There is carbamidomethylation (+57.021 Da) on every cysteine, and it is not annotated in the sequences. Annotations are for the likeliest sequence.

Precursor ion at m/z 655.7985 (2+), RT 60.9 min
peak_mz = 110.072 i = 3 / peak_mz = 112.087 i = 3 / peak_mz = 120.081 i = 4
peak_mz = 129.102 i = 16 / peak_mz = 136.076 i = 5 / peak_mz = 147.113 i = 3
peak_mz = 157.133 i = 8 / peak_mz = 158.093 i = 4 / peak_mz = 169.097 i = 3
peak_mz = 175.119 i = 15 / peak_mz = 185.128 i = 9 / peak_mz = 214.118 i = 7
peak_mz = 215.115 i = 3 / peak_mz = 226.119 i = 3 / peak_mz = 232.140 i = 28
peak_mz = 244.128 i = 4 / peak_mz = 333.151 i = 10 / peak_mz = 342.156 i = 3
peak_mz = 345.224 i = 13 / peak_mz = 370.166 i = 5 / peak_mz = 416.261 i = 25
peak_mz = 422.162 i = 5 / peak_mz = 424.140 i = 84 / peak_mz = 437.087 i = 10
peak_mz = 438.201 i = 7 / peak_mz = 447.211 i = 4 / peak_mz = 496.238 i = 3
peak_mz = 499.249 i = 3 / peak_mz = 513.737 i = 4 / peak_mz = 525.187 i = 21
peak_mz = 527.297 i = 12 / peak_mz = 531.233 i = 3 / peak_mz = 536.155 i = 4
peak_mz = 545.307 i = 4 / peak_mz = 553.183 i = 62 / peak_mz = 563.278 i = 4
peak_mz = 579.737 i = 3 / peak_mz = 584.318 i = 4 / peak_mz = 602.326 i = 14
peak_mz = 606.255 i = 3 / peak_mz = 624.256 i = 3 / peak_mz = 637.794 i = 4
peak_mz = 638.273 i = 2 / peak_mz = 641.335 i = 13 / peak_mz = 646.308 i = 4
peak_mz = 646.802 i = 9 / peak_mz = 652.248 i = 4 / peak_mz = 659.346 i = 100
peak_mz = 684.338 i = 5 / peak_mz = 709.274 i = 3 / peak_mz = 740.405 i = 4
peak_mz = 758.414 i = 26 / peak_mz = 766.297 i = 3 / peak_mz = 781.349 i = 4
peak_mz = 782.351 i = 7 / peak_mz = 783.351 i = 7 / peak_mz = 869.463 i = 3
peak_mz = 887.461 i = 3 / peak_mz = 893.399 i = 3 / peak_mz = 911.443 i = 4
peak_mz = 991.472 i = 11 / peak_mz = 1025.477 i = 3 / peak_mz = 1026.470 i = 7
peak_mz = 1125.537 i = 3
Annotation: imm(R-NH3) (112.087) | internal AL-CO (157.133) | y1-NH3 (158.093) | y1 (175.119) | internal AL (185.128) | b2 (214.118) | y2-NH3 (215.115) | y2 (232.140) | y3 (345.224) | y4 (416.261) | b4 (424.140) | a5 (525.187) | y5-H2O (527.297) | b5-NH3 (536.155) | y5 (545.307) | b5 (553.183) | y6-H2O (584.318) | y6 (602.326) | a6 (624.256) | y7-H2O (641.335) | b6 (652.248) | y7 (659.346) | b7 (709.274) | y8-H2O (740.405) | y8 (758.414) | b8 (766.297) | y9 (887.461)
Interpretation: VNADEVGGEALGR with an aluminium ion in place of three protons (+23.958 Da) (unlocalised)
Match probability: 90%
Precursor neutral mass: 1309.582 Da

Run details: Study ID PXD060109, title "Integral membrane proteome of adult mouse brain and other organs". Organism of origin: Mus musculus. Experimental condition: genotype: wild type; material: lung; extract: integral membrane fraction (carbonate-extracted); time: adult. Cleaved with trypsin.